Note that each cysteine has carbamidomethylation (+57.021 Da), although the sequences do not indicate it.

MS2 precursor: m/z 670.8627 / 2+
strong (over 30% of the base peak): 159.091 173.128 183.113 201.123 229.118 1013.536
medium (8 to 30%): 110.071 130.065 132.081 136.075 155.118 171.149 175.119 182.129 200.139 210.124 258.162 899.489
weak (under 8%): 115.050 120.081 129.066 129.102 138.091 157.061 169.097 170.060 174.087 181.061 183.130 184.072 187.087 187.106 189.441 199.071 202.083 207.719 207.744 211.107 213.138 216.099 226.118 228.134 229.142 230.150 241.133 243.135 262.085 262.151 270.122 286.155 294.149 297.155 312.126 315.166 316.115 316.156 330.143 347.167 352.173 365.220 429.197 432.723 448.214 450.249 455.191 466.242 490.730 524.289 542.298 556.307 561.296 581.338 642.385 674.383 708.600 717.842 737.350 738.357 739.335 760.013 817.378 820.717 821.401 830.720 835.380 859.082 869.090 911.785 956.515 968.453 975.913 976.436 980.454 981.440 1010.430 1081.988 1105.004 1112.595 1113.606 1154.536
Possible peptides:
1. DIVGGPQLLTGDR 99%
PTMs: none
Molecular formula: C57H97N17O20
Precursor error: +0.9 ppm
Matched intensity: 24%
Bonds covered: 9 of 12
Order not shown by the fragments: D1-I2, P6-Q7, G11-D12
What each peak is: 175.119 [y_1+], 347.167 [y_3+], 448.214 [y_4+], 561.296 [y_5+], 674.383 [y_6+], 899.489 [y_8+], 450.249 [y_8++], 956.515 [y_9+], 1013.536 [y_10+], 1112.595 [y_11+], 229.118 [b_2+], 330.143 [y_3-NH3+], 211.107 [b_2-H2O+], 201.123 [a_2+], 1113.606 [y_11+ isotope]

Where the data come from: Proteolysis: trypsin. Spectra from Q Exactive, fragmentation method HCD.